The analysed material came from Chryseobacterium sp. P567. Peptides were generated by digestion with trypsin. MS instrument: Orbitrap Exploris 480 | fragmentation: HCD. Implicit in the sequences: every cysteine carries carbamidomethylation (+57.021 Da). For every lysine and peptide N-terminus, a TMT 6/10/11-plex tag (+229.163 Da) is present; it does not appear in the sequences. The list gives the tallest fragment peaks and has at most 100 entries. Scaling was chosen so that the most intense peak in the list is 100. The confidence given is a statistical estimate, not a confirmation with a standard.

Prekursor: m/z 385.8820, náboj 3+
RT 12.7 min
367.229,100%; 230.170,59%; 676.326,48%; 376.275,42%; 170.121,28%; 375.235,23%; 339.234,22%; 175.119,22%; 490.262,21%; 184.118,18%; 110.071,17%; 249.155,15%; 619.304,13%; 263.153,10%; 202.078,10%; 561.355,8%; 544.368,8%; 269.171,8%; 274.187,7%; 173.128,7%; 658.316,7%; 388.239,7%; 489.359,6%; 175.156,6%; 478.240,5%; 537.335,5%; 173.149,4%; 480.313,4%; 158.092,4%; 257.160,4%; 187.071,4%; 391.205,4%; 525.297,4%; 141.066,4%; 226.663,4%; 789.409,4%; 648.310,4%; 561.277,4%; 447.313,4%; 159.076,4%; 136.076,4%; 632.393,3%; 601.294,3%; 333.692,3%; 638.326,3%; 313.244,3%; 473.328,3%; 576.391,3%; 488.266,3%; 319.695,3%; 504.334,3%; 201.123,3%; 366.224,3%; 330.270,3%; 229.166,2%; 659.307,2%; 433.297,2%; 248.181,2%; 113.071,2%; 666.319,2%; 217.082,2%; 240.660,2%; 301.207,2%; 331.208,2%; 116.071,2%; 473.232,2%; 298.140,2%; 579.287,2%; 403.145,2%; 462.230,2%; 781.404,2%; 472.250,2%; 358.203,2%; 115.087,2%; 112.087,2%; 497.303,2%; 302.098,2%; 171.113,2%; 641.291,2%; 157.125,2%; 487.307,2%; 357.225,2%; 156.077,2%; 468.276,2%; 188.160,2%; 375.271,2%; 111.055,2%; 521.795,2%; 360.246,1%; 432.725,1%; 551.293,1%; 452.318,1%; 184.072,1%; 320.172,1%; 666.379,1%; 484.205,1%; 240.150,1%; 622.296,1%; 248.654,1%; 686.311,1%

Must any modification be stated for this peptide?
No.

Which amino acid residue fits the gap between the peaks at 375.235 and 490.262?
Between the peaks lies a gap of 115.027, matching aspartate (D), for which the residue mass is 115.027.

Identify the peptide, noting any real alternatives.
#1 HIGEDTVR [99%]

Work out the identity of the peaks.
367.229 is b1, 230.170 is intact tag, 676.326 is y6, 375.235 is y3, 339.234 is a1, 175.119 is y1, 490.262 is y4, 184.118 is b1 2+, 110.071 is immonium H, 619.304 is y5, 269.171 is b3 2+, 274.187 is y2, 173.128 is internal TV-CO, 658.316 is y6-H2O, 537.335 is b3, 480.313 is b2, 158.092 is y1-NH3, 257.160 is y2-NH3, 187.071 is internal GE, 391.205 is b5 2+, 789.409 is y7, 159.076 is internal GE-CO, 601.294 is y5-H2O, 333.692 is b4 2+, 201.123 is internal TV, 217.082 is internal DT, 240.660 is b2 2+, 473.232 is y4-NH3, 403.145 is internal GEDT, 781.404 is b5, 472.250 is y4-H2O, 112.087 is immonium R-NH3, 302.098 is internal GED, 171.113 is internal IG, 357.225 is y3-H2O, 432.725 is b6-H2O 2+, 452.318 is a2, 666.379 is b4

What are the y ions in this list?
y1, y2, y3, y4, y5, y6 and y7.

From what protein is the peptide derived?
ATP synthase subunit beta (atpD, A0A1Z3W0T5, Chryseobacterium indologenes), residues 51 to 58 (shared; other genes: 1).

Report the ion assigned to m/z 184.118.
The signal at m/z 184.118 corresponds to b1 2+, namely the first residue (H), charge 2+.